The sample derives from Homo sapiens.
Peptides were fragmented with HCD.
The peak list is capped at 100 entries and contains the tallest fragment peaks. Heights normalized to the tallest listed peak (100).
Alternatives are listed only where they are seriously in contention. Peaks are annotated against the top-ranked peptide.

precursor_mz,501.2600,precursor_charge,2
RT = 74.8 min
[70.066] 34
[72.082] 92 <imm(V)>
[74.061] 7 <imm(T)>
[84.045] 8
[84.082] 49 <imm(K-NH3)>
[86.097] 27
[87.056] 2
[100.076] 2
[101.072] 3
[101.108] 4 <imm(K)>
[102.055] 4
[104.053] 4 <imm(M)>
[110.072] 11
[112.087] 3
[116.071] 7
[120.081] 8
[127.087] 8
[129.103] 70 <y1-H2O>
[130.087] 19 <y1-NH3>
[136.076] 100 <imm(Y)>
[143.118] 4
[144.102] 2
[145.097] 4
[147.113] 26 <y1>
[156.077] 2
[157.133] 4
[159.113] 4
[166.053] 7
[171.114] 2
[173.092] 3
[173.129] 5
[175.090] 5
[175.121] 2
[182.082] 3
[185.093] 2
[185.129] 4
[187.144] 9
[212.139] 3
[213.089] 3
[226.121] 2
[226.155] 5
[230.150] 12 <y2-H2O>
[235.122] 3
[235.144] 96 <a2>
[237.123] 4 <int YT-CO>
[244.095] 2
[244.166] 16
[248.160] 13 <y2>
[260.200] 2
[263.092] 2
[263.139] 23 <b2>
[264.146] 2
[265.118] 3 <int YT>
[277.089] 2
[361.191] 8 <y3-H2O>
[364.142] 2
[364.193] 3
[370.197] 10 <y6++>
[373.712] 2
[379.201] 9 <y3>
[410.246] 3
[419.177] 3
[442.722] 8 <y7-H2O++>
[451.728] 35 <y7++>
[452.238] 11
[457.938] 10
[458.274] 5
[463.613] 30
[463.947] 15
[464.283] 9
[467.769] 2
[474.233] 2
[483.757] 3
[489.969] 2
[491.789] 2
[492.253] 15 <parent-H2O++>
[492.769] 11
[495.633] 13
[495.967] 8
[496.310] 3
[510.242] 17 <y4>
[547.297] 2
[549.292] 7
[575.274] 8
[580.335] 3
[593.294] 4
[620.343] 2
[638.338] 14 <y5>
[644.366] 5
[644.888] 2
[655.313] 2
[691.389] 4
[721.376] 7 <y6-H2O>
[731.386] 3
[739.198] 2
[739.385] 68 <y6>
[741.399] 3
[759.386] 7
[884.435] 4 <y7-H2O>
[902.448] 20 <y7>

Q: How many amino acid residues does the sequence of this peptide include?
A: It contains 8 residues.

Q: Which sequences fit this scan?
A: VYTKMMTK - probable, 90%

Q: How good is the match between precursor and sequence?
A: m/z (calc) = 501.2616; error = -3.1 ppm.

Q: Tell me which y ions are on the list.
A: y1, y2, y3, y4, y5, y6 and y7.

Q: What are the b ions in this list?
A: b2.

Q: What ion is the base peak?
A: m/z 136.076 is due to imm(Y), that is, the immonium ion of tyrosine.